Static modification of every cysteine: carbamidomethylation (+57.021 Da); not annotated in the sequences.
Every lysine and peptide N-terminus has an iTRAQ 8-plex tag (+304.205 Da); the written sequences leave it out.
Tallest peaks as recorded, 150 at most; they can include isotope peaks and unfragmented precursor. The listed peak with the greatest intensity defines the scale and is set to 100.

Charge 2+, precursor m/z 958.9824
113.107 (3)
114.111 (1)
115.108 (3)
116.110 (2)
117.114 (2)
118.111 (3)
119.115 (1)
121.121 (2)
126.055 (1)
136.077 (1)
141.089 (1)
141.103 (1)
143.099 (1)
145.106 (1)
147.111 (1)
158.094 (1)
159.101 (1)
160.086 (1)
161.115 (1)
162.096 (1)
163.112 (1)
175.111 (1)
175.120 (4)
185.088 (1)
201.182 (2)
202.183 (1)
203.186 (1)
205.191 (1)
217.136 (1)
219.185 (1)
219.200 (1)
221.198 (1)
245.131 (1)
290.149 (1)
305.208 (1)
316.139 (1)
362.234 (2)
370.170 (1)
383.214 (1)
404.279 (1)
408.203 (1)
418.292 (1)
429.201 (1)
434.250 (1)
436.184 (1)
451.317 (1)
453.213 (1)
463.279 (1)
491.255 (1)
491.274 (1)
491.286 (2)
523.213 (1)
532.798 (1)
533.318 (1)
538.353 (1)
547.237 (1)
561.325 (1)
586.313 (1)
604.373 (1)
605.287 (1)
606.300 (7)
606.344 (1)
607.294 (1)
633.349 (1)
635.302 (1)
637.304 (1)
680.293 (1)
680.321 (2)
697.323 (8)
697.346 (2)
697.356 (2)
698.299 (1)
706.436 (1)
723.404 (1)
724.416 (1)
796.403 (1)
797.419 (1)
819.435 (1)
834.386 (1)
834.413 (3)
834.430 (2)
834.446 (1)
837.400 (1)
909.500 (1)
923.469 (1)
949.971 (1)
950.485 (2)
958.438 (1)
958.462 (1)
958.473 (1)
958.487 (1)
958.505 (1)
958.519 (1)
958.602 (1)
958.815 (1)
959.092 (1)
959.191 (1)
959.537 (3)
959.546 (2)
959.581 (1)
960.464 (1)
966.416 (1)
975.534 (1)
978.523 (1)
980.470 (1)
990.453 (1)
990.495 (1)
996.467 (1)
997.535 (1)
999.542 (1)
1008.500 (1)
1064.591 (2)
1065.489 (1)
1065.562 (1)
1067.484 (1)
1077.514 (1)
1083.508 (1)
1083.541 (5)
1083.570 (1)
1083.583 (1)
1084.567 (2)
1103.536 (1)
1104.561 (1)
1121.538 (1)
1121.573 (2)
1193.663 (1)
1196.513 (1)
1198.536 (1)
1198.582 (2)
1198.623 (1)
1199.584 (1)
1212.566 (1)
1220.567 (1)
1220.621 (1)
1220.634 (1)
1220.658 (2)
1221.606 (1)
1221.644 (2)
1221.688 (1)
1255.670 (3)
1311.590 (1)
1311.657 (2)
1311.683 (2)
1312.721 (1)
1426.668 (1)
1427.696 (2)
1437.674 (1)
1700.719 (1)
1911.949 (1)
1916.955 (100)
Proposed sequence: GEDLDSSLVPFYDR
Reliability: very strong
Competing matches: none
Mods: only the fixed ones | Theoretical neutral mass: 1915.9470 Da | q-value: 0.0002 | Neutral mass: 1915.950 Da
What each peak is:
175.120	y1
290.149	y2
453.213	y3
697.323	y5
796.403	y6
909.500	y7
1083.541	y9
1198.582	y10
1311.657	y11
1426.668	y12
362.234	b1
491.286	b2
606.300	b3
834.413	b5
1121.573	b8
1220.634	b9
158.094	y1-NH3
436.184	y3-NH3
680.293	y5-NH3
978.523	y8-H2O
990.453	b7-H2O
1103.536	b8-H2O
463.279	a2
949.971	precursor-H2O^2+
950.485	precursor-NH3^2+
1916.955	precursor
136.077	Imm-Y
113.107	tag reporter
114.111	tag reporter
115.108	tag reporter
116.110	tag reporter
117.114	tag reporter
118.111	tag reporter
119.115	tag reporter
121.121	tag reporter
1199.584	y10 13C

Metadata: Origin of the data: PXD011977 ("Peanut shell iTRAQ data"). This one is from Arachis hypogaea. Experimental condition: run type: fraction series; material: shell; extract: high-pH reversed-phase peptide fraction; itraq channels: mixed treatment conditions. Proteins were subjected to digestion with trypsin. The instrument was TripleTOF 5600.